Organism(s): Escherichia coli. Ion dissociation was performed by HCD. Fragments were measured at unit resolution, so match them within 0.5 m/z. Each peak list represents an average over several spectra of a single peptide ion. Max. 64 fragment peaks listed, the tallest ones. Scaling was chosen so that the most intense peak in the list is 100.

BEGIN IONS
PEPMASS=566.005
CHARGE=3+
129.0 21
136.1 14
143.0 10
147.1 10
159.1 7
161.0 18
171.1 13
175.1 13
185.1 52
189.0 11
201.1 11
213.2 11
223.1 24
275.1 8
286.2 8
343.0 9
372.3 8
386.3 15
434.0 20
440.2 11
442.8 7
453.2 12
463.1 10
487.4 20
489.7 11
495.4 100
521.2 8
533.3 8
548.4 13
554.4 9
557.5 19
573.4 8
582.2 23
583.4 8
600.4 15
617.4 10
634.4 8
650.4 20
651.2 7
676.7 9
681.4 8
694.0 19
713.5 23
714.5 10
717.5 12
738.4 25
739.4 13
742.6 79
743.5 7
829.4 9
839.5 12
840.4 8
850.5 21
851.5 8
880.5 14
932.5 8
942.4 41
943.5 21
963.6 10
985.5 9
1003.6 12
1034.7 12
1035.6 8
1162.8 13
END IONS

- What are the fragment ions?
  {"y1": 175.1, "a2": 185.1, "b2": 213.2, "y4": 487.4, "y13+++": 495.4, "y10++": 582.2, "y5": 600.4, "a6": 634.4, "y11++": 650.4, "y12++": 694.0, "y6": 713.5, "y6 iso1": 714.5, "y13++": 742.6, "y7": 850.5, "y7 iso1": 851.5, "y8": 963.6, "y9": 1034.7, "y9 iso1": 1035.6, "y10": 1162.8}

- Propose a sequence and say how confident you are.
  LVPSHQAIHLLQIAR (prob. 0.99)

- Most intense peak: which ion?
  The ion y13+++ accounts for m/z 495.4: the last 13 residues (PSHQAIHLLQIAR), charge 3+.

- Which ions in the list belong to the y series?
  y1, y4, y5, y6, y7, y8, y9, y10, y11, y12 and y13.

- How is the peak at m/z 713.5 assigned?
  mz=713.5; ion=y6; description=the last 6 residues (LLQIAR), charge 1+

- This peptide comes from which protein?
  Nitrate/nitrite sensor protein NarX (narX, P0AFA2), residues 490 to 504.